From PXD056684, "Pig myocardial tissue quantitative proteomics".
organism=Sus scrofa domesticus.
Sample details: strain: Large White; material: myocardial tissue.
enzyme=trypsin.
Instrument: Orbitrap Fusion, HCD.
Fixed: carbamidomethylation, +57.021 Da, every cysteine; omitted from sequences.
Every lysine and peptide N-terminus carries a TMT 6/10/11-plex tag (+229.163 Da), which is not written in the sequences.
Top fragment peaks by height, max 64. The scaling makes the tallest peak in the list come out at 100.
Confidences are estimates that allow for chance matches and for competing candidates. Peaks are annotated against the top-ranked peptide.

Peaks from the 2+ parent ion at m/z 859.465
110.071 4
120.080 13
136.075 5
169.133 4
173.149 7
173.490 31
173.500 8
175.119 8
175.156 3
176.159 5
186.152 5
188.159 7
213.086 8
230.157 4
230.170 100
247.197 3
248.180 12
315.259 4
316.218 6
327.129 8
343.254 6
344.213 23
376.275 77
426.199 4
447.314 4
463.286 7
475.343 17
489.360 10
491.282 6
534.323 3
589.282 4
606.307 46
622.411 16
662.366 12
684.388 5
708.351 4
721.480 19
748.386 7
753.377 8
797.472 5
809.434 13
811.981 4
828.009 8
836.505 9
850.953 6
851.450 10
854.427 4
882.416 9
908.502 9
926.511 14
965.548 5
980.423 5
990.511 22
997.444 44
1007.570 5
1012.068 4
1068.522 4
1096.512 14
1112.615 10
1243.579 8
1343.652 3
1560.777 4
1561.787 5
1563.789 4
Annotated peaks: 230.17: tag ion, 376.28: y1, 606.31: b3, 997.44: b6, 344.21: b1, 721.48: y4, 475.34: y2, 622.41: y3, 1096.51: b7, 120.08: imm(F), 1112.62: y7, 851.45: precursor-NH3^2 M+1, 836.51: y5, 882.42: b5, 1243.58: b8, 753.38: b4, 463.29: a2, 316.22: a1, 491.28: b2, 850.95: precursor-NH3^2, 965.55: y6, 980.42: b6-NH3, 589.28: b3-NH3, 854.43: a5, 1068.52: a7
Ranked matches:
  NFDFEDVFVK: very high
Cleavages seen: 9 of 9
Precursor neutral mass: 1716.915 Da
Residues whose order the peaks leave open: none
Probably co-isolated: GM(ox)SLNLEPDNVGVVVFGNDK, 3+, precursor 860.13. Ions: 662.37: y4, 748.39: b5, 809.43: y5, 908.50: y6, 990.51: b7, 1007.57: y7